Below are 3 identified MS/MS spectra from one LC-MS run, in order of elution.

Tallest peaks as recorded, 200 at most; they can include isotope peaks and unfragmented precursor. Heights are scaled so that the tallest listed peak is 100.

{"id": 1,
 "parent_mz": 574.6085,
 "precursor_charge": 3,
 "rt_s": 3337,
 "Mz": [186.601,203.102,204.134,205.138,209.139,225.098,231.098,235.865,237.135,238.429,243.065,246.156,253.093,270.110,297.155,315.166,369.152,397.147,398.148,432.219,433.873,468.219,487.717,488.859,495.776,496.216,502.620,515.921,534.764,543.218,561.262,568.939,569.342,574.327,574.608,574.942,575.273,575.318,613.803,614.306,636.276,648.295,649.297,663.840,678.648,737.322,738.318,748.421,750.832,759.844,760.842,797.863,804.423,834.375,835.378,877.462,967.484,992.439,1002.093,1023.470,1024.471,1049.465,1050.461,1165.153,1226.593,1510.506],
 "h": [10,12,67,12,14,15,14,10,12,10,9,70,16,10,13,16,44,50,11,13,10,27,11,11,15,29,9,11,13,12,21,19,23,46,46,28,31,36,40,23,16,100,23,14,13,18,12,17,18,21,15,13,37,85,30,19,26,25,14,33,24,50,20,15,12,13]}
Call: GSDHVSATYTLRDDGK
Confidence in the match: 0.90
Theoretical neutral mass: 1720.8016 Da; Intensity explained: 37%; Bond coverage: 6 of 15; Protein: Outer membrane lipoprotein Blc (blc, Q8KBG4)
Marked peaks:
| m/z | ion |
|---|---|
| 204.134 | y(2)+ |
| 397.147 | b(4)+ |
| 574.608 | prec+++ |
| 369.152 | a(4)+ |
| 613.803 | y(11)++ |
| 804.423 | y(7)+ |
| 575.273 | prec+++ 13C2 |
| 496.216 | b(5)+ |
| 574.942 | prec+++ 13C |
| 468.219 | a(5)+ |
| 967.484 | y(8)+ |
| 614.306 | y(11)++ 13C |
| 759.844 | b(14)++ |
| 568.939 | prec-NH3+++ |
| 737.322 | b(8)-H2O+ |
| 750.832 | b(14)-H2O++ |
| 636.276 | b(7)-H2O+ |
| 534.764 | y(9)++ |
| 205.138 | y(2)+ 13C |
| 1226.593 | y(11)+ |
| 398.148 | b(4)+ 13C |

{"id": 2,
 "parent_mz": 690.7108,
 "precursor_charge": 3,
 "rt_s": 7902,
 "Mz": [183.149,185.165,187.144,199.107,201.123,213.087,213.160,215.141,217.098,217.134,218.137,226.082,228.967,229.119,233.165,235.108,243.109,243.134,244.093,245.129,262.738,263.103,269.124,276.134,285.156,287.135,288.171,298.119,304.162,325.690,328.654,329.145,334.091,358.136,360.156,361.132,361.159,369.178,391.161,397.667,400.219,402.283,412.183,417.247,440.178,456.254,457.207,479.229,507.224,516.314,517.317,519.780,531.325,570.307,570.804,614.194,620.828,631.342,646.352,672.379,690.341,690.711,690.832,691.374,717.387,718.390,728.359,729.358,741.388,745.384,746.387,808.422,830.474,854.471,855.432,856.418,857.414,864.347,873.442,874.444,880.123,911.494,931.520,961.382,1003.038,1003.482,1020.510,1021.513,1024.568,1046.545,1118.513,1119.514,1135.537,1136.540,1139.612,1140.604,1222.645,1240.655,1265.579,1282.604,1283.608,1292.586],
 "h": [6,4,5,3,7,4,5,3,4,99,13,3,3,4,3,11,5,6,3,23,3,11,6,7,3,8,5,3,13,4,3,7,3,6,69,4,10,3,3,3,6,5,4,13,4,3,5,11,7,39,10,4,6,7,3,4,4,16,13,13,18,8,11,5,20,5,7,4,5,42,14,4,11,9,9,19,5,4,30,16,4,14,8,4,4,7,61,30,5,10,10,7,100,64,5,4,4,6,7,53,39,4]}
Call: TPSRIEGIGLDTLADEVRK
Confidence in the match: 0.90
Theoretical neutral mass: 2069.1117 Da; Intensity explained: 12%; Bond coverage: 11 of 18; Protein: Glutamate synthase [NADPH] large chain (gltB, Q8KFC6)
Marked peaks:
| m/z | ion |
|---|---|
| 717.387 | y(6)+ |
| 911.494 | b(9)+ |
| 646.352 | y(5)+ |
| 830.474 | y(7)+ |
| 1046.545 | y(9)+ |
| 854.471 | b(8)+ |
| 931.520 | y(8)+ |
| 690.711 | prec+++ |
| 570.307 | b(11)++ |
| 531.325 | y(4)+ |
| 1240.655 | b(12)+ |
| 718.390 | y(6)+ 13C |
| 1024.568 | b(10)+ |
| 1139.612 | b(11)+ |
| 741.388 | b(7)+ |
| 402.283 | y(3)+ |
| 1222.645 | b(12)-H2O+ |
| 620.828 | b(12)++ |
| 570.804 | b(11)++ 13C |
| 456.254 | b(9)++ |
| 199.107 | b(2)+ |

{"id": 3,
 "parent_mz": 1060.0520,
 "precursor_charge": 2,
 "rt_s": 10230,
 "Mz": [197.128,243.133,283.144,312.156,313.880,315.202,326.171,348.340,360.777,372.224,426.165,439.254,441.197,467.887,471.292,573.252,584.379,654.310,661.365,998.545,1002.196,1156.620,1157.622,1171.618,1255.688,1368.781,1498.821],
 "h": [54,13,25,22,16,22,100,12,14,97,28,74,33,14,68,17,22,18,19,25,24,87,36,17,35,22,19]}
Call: YFDPVELVGTGDIEIVGPAK
Confidence in the match: 0.90
Theoretical neutral mass: 2118.0885 Da; Intensity explained: 82%; Bond coverage: 9 of 19; Protein: UDP-3-O-acylglucosamine N-acyltransferase (lpxD, Q8KCQ3)
Marked peaks:
| m/z | ion |
|---|---|
| 326.171 | internal-PVE |
| 372.224 | y(4)+ |
| 1156.620 | y(12)+ |
| 439.254 | internal-PVEL |
| 471.292 | y(5)+ |
| 197.128 | internal-PV |
| 1157.622 | y(12)+ 13C |
| 1255.688 | y(13)+ |
| 441.197 | internal-DPVE |
| 426.165 | b(3)+ |
| 283.144 | a(2)+ |
| 998.545 | y(10)+ |
| 1368.781 | y(14)+ |
| 584.379 | y(6)+ |
| 315.202 | y(3)+ |
| 312.156 | internal-DPV |
| 243.133 | internal-EL |

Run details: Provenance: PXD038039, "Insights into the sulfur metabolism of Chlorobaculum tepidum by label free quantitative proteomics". This one is from Chlorobaculum tepidum TLS. The sample: material: whole cell lysate; time: 40 hours post incubation. The peptides come from proteins digested with trypsin. Tandem mass spectra were obtained by HCD.